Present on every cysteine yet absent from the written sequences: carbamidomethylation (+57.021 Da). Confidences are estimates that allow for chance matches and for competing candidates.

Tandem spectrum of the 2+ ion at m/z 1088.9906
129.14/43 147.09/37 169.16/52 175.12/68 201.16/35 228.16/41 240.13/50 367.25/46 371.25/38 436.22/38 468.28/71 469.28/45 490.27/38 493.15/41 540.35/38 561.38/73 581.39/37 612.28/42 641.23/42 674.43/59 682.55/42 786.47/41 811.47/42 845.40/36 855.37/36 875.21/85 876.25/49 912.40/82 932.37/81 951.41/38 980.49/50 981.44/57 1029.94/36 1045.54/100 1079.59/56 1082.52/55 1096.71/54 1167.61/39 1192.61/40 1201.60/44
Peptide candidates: {"CDCGFQLEAALTHIAEEGR": "99%"}
Modified residues: only the fixed ones
Mass error: -0.5 ppm
Backbone bonds with an ion: 10 of 18
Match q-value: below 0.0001
Marked peaks:
175.12,y1+
490.27,y4+
561.38,y5+
674.43,y6+
811.47,y7+
912.40,y8+
1096.71,y10+
1167.61,y11+
436.22,b3+
493.15,b4+

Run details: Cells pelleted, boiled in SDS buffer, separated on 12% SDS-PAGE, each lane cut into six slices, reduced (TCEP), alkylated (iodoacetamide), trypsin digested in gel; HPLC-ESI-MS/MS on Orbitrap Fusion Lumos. The sample: organism: Salmonella enterica serovar Typhimurium; material: cells; medium: M9CA medium with glucose. The sample was digested using trypsin. Instrument: Orbitrap Fusion Lumos. MS2 resolution: low (0.5 m/z tolerance).